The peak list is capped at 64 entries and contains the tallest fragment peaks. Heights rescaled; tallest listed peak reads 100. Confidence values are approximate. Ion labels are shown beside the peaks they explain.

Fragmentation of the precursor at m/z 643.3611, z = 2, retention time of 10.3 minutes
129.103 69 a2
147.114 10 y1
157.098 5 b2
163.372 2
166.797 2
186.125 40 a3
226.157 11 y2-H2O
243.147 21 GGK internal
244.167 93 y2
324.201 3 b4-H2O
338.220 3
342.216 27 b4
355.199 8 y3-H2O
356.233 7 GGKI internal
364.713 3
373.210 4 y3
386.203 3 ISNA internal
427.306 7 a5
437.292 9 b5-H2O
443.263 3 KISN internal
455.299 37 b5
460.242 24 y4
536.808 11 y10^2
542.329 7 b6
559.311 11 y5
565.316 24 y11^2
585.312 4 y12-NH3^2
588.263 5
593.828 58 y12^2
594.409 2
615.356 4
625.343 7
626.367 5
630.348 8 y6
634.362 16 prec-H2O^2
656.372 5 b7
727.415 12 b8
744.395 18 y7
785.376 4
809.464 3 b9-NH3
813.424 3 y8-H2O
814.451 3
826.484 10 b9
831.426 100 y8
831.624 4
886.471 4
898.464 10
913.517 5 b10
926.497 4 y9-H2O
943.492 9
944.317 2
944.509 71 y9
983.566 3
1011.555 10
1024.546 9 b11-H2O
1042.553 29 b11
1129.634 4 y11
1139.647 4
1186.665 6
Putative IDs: {"VGGKISNAVSEPK": "high, 99%"}
Molecular formula: C55H96N16O19 | Cleavages seen: 12 of 12 | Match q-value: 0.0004 | From protein: Dissimilatory sulfite reductase beta subunit (SAMN02745219_00873, A0A1M6DA33) | Precursor neutral mass: 1284.708 Da | Termini: one end was not made by the enzyme

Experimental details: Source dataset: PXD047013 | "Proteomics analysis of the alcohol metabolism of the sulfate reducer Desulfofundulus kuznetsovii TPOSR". Organism of origin: Desulfofundulus sp. TPOSR. Sample details: strain: TPOSR (DSM 110707); genome: GCF_011393055.1; material: cells; time: mid-exponential phase. Digestion protease: trypsin. Spectra were recorded on Orbitrap Exploris 480 using HCD fragmentation.